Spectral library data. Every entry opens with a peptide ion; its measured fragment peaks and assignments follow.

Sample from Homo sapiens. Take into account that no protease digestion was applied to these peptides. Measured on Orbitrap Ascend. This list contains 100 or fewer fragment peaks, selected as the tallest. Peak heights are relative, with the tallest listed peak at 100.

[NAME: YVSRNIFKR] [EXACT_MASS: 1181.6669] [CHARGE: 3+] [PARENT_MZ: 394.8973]
mz  Abundance  assignment
920.543  100  y7
1019.611  85  y8
136.076  55  imm Y
903.522  21  y7-NH3
235.144  17  a2
129.102  15
175.119  14  y1
1002.588  13  y8-NH3
159.077  13
600.325  9
746.433  7
310.177  6
450.283  6  y3
677.413  5  y5
845.497  5
186.124  5
120.081  5  imm F
119.049  5
738.440  4
572.332  4
1165.648  4
147.113  4
130.086  4
527.295  3
141.066  3
423.260  3
376.200  2
501.304  2  y8-H2O²⁺
563.367  2  y4
637.395  2
923.554  2
620.317  2  b5
460.740  2
498.303  2
147.044  2
303.214  2  y2
390.723  2
165.055  2
891.462  2
182.081  2
377.159  2
467.224  2
227.114  2
187.072  2
409.194  2
110.071  2
298.177  1
190.123  1
353.205  1
205.100  1
356.820  1
437.727  1
717.402  1
402.245  1
358.184  1  internal SRN
158.092  1  y1-NH3
451.768  1  y7-H2O²⁺
515.333  1
249.160  1
195.113  1
221.104  1
660.384  1  y5-NH3
197.129  1
671.400  1
185.093  1
590.343  1
115.087  1
244.141  1  internal SR
Estimated confidence: 0.99

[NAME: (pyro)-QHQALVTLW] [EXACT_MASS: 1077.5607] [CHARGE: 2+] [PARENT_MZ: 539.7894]
mz  Abundance  assignment
133.086  100
743.384  71  b7-H2O
188.071  68
561.278  43  b5
448.193  34  b4
177.112  24
660.346  21  b6
205.097  20  y1
120.081  19
155.071  12
283.176  12
137.060  11
327.202  10
377.157  10  b3
113.060  10
239.149  9
375.202  9
318.182  9  y2
860.366  8
195.123  8
199.097  8
287.149  8
371.227  7
834.467  7
776.346  7
159.092  7  imm W
111.044  7
184.074  7
243.123  6
187.145  6
146.060  6
533.284  6  a5
175.097  6
761.399  5  b7
245.186  5
518.211  5
221.139  5
466.693  5
463.255  5
732.403  5
687.402  5
233.150  5
415.255  4
531.218  4
131.070  4
215.139  4
136.076  4
438.161  4
561.093  4
331.176  4
924.115  4
249.098  4  b2
443.687  3
436.962  3
521.246  3
564.937  3
503.309  3
201.124  3
449.423  3
157.086  3
153.055  3
282.052  3
265.163  3
181.086  3
119.049  3
200.103  3
163.076  2
205.107  2
282.181  2
232.041  2
166.086  2
181.040  2
Estimated confidence: 0.99

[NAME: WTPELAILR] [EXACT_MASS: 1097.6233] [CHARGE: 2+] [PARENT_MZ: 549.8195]
mz  Abundance  assignment
811.504  100  y7
712.344  46
825.427  37
120.081  36
166.086  19
203.139  16
896.468  15
599.261  14
585.408  11  y5
724.334  8
132.102  8
281.113  8
136.076  7
133.086  7
717.338  7
201.123  7
933.416  6
449.237  6
260.140  5  a2
968.504  5
879.443  5
818.387  5
271.108  5
130.065  5
714.453  4  y6
695.322  4
288.135  4  b2
429.217  4
855.435  4
400.162  4
285.135  4
374.150  4
183.113  4
448.737  3
226.119  3
916.411  3
483.249  3
260.107  3
472.326  3  y4
159.092  3  imm W
115.087  3
808.407  3
157.134  3
237.124  3
227.103  3
413.720  3
334.177  3
570.268  3
229.119  3
199.108  3
239.149  3
173.129  3
340.164  3
387.261  2
523.325  2
684.348  2
339.204  2
185.128  2
215.139  2
912.547  2  y8
285.156  2
544.243  2
274.177  2
340.188  2  internal PEL
217.082  2
899.436  2
183.149  2
616.267  2
182.082  2
950.478  2
216.113  2
428.214  2
170.097  2
235.108  2
488.231  2
243.133  2
263.103  2
453.244  2
421.179  2
691.310  2
603.241  2
513.243  2
401.288  2  y3
187.108  2
345.675  2
243.080  2
783.382  2
347.171  2
566.329  2
582.233  2
253.093  2
801.377  1
834.466  1
452.286  1
420.676  1
177.112  1
197.108  1
475.182  1
165.055  1
576.284  1
Estimated confidence: 0.99

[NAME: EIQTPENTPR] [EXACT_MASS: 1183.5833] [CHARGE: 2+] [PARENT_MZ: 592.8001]
mz  Abundance  assignment
713.358  100  y6
355.070  97
814.406  37  y7
1184.623  30
942.464  29  y8
924.445  23
215.139  20  a2
1148.571  18
353.182  16  b3-H2O
221.084  15
285.010  15
281.051  11
197.129  11
739.410  9
454.225  9
925.436  8  y8-NH3
209.103  8
801.391  8
975.516  6
110.071  6
487.263  5  y4
136.076  4
1046.549  4
770.380  4
415.037  4
212.104  4  internal QT-H2O
371.192  4  b3
225.124  4  b2-H2O
129.102  4
453.725  4
272.172  4  y2
574.273  4
185.092  3
213.087  3
230.114  3  internal QT
566.276  3
826.446  3
400.986  3
696.334  3  y6-NH3
373.220  3  y3
370.209  3
184.108  3
268.979  3
437.203  3
135.034  3
876.454  3
149.045  2
584.295  2
202.119  2  internal QT-CO
436.220  2
531.292  2
913.470  2
129.066  2
181.108  2
243.134  2  b2
120.081  2
796.397  2  y7-H2O
401.197  2
255.146  2  y2-NH3
167.082  2
571.322  2
175.119  2  y1
795.379  2
616.306  2  y5
239.095  2
543.790  2
407.707  2  y7²⁺
344.978  2
140.070  2
583.312  2
555.790  2
159.113  2
299.063  2
286.176  2
454.713  1
341.147  1  internal PEN
260.197  1
464.173  1
418.994  1
439.231  1
493.255  1
408.225  1
716.317  1
701.509  1
535.276  1
136.062  1
493.904  1
348.667  1  y6-NH3²⁺
385.254  1
371.102  1
442.194  1  internal TPEN
237.135  1
226.483  1
264.134  1
453.441  1
359.191  1
155.081  1
296.385  1
371.222  1
447.018  1
Estimated confidence: 0.99